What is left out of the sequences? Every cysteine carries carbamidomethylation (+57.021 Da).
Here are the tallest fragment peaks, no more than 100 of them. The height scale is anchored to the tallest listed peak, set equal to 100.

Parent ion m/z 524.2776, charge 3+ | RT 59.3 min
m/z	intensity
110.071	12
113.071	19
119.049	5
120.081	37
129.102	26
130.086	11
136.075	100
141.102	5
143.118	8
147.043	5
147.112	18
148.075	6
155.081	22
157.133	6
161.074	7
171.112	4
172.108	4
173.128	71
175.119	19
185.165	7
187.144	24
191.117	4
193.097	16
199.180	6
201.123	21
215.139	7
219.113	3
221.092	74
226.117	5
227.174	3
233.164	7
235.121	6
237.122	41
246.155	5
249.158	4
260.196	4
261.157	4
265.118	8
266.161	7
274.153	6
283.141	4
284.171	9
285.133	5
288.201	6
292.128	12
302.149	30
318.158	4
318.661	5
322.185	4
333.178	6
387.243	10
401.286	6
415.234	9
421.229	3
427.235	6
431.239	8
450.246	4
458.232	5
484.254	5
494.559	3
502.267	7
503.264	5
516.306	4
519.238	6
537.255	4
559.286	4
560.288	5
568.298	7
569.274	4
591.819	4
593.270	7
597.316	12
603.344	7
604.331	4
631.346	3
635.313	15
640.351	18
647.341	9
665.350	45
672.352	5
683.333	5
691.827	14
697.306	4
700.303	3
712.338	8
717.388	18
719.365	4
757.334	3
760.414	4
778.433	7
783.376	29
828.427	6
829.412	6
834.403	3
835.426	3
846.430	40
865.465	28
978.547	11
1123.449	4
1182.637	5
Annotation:
147.112: y1
284.171: y2
431.239: y3
568.298: y4
665.350: y5
333.178: y5(2+)
778.433: y6
865.465: y7
978.547: y8
1182.637: y10
591.819: y10(2+)
640.351: y11(2+)
427.235: y11(3+)
221.092: b2
292.128: b3
593.270: b6
129.102: y1-18
130.086: y1-17
266.161: y2-18
631.346: y11-18(2+)
193.097: a2
226.117: internal GAP
283.141: internal GAPG
302.149: internal PGF
415.234: internal PGFI
502.267: internal PGFIS
110.071: immonium H
120.081: immonium F
136.075: immonium Y
Likeliest peptide: YGAPGFISLPHFHK (99%)
Precursor error: +1.1 ppm
Matched intensity: 45%
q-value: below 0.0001
Source protein: Uncharacterized protein (A0A7M7Q1G6)
Residues: 379-392
Precursor neutral mass: 1569.811 Da

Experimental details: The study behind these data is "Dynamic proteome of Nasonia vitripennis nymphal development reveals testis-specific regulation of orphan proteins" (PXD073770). Taxon: Nasonia vitripennis. Enzymatic digestion was performed using trypsin. Instrument | Q Exactive HF.